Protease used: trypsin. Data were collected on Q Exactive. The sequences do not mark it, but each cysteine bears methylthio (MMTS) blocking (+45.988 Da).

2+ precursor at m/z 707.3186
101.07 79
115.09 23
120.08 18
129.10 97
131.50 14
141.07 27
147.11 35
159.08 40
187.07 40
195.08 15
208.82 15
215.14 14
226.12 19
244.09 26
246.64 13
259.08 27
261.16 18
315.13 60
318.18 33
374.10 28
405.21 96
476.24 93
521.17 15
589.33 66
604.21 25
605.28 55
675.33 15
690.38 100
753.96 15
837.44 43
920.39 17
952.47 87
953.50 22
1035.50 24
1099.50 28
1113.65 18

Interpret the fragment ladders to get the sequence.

The neutral mass calculated from the precursor m/z 707.3186 and charge 2+ is 1412.623 Da.

From a start of water plus a proton (19.018), the y ions read from the C-terminal end:
y1 147.11: +128.09 = K
y2 261.16: +114.05 = N
y3 318.18: +57.02 = G
y4 405.21: +87.03 = S
y5 476.24: +71.03 = A
y6 589.33: +113.09 = L/I
y7 690.38: +101.05 = T
y8 837.44: +147.06 = F
y9 952.47: +115.03 = D
y10 1099.50: +147.03 = M(+15.99)
Intact peptide (MH+) less the final y ion: 314.13 = maybe Q + W; order not shown

b ions, from the N-terminus, starting at a proton (1.007):
b ion 187.07: +186.06 = maybe W, or A + D, or E + G; order not shown
b ion 315.13: +128.06 = Q

So far the sequence reads [gap 186.06]QM[+15.9949]DFTLASGNK, with masses in place of the unread parts. Any L could be I.

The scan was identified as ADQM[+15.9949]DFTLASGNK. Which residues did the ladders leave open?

186.06: AD, 186.064 by calculation
Calculated mass 1412.624 Da; observed 1412.623 Da.

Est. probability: 0.99
Annotation: 147.11 = y1 | 261.16 = y2 | 318.18 = y3 | 405.21 = y4 | 476.24 = y5 | 589.33 = y6 | 690.38 = y7 | 837.44 = y8 | 952.47 = y9 | 1099.50 = y10 | 187.07 = b2 | 315.13 = b3 | 129.10 = y1-H2O | 605.28 = y11-H2O++ | 920.39 = b8-H2O | 159.08 = a2 | 215.14 = int TL | 244.09 = int DQ | 101.07 = imm(Q) | 120.08 = imm(F)